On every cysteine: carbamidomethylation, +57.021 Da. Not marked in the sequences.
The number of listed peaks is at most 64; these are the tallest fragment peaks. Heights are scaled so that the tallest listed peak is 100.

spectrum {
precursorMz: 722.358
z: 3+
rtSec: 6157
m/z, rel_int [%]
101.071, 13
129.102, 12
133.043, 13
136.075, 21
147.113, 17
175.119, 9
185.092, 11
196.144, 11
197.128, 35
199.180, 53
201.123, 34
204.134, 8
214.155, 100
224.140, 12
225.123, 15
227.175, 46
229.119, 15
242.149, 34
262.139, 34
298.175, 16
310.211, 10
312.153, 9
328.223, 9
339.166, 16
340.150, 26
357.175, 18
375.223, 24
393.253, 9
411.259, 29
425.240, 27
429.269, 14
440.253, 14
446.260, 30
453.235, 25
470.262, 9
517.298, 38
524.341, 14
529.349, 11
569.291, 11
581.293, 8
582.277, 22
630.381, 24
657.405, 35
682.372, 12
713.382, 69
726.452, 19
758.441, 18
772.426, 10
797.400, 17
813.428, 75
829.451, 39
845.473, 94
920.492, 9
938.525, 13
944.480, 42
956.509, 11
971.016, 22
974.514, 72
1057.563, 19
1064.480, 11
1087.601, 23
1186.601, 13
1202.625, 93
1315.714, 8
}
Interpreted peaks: 147.113 -> y1 +K, 204.134 -> y2 +G, 726.452 -> y7, 938.525 -> y9 +PD, 229.119 -> b2 +DI, 1064.480 -> b9, 129.102 -> y1-H2O, 201.123 -> a2, 133.043 -> imm(C(cam)), 136.075 -> imm(Y)
Matches:
1. DICPNHVLDYPDPNVVIGK [fairly high, 90%]
Monoisotopic mass: 2164.0623 Da
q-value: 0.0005
Order not fixed by the main ion series: D1-I2, C3-D9, P11-D12, P13-I17
Probably mixed in: QIDLESQIAALDK (2+), giving 242.149 -> b2, 262.139 -> y2, 357.175 -> b3, 375.223 -> y3, 446.260 -> y4, 470.262 -> b4, 517.298 -> y5, 630.381 -> y6, 758.441 -> y7, 845.473 -> y8, 974.514 -> y9, 1087.601 -> y10, 1202.625 -> y11, 1315.714 -> y12

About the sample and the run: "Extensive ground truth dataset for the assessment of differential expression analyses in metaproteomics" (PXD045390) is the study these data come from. Digestion protease: trypsin. These are HCD spectra acquired on Orbitrap Exploris 480.